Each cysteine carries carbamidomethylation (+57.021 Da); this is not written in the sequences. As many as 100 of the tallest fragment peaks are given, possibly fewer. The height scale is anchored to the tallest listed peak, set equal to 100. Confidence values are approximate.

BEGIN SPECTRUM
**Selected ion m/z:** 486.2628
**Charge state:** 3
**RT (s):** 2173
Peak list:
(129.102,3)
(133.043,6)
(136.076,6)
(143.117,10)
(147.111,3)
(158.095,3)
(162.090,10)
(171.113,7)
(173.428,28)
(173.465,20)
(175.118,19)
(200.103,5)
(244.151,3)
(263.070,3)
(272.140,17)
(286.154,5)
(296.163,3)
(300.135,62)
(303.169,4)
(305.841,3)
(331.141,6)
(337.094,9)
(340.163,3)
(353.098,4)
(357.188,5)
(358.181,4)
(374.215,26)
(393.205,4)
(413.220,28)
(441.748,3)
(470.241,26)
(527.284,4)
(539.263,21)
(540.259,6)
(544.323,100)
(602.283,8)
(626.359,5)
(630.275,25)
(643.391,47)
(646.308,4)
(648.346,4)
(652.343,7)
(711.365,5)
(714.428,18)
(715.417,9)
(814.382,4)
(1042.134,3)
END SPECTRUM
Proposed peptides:
- (+26)-SWIGCIAVGIAQR | 90%
Mods: an acetaldehyde adduct on the N-terminus | Monoisotopic mass: 1455.7657 Da | Error: +0.6 ppm | Explained intensity: 69% | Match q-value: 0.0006 | From protein: Acyl-CoA dehydrogenase, C-terminal domain protein (acdA, D5REL3) | Precursor neutral mass: 1455.767 Da
Fragment ions: 175.118 y1 +R, 374.215 y3 +AQ, 244.151 y4^2 +I, 544.323 y5 +G, 643.391 y6 +V, 714.428 y7 +A, 300.135 b2 +(+26)-SW, 413.220 b3 +I, 470.241 b4 +G, 630.275 b5 +C, 158.095 y1-NH3, 286.154 y2-NH3, 357.188 y3-NH3, 626.359 y6-NH3, 272.140 a2, 143.117 internal IG-CO, 171.113 internal IG, 200.103 internal AQ, 133.043 imm C(cam)

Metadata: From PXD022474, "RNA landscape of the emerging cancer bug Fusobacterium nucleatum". In terms of species, the sample is from Fusobacterium nucleatum subsp. nucleatum ATCC 23726. Sample conditions: strain: ATCC 23726. Peptides were generated by digestion with trypsin. How were the spectra acquired? On Orbitrap Fusion, using HCD.